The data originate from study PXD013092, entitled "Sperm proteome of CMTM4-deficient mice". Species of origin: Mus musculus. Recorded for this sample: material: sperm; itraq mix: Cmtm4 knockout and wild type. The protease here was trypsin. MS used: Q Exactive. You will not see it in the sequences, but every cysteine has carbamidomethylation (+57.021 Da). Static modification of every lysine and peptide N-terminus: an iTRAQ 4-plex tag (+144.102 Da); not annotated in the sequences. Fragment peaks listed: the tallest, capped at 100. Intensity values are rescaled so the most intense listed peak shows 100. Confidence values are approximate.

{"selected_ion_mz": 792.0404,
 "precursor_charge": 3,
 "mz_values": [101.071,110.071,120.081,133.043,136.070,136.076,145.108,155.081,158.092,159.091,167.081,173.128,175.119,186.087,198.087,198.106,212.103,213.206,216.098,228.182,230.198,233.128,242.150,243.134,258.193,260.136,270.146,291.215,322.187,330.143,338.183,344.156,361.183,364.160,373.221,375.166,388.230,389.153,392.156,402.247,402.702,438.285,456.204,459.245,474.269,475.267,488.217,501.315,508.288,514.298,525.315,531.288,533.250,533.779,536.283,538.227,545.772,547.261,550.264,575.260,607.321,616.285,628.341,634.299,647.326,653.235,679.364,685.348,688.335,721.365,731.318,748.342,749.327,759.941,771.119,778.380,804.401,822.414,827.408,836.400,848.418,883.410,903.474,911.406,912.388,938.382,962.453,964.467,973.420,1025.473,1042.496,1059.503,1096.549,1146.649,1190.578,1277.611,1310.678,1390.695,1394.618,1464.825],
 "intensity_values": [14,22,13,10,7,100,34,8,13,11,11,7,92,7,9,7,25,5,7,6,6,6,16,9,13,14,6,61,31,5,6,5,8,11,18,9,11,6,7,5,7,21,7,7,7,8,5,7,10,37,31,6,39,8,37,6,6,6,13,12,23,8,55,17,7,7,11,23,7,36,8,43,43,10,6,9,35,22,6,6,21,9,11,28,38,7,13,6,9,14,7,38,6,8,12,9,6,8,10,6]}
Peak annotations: y1 +K at 291.215; y2 +F at 438.285; y3 +S at 525.315; y4 +C at 685.348; y5 +Y at 848.418; y6 +N at 962.453; y7 +P at 1059.503; b1 +I at 258.193; b3 +CD at 533.250; b4 +T at 634.299; b5 +N at 748.342; b6 +Y at 911.406; y3-NH3 at 508.288; b4-H2O at 616.285; b5-NH3 at 731.318; a1 at 230.198; a6 at 883.410; int. YPN at 375.166; int. YPNY at 538.227; Q immonium at 101.071; F immonium at 120.081; C(cam) immonium at 133.043; Y immonium at 136.076; whole tag at 145.108
Peptide call: ICDTNYIQYPNYCSFK, secure, 98%
Modifications: only the fixed ones; Formula: C101[13C]6H156N24[15N]2O31S2; Calculated monoisotopic mass: 2373.1013 Da; Intensity explained: 36%; Cleavages seen: 12 of 15; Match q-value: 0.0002; Protein: Acrosin-binding protein (Acrbp, Q3V140); Taxon: Mus musculus; Residues the ladder does not order: C2-D3, I7-Y9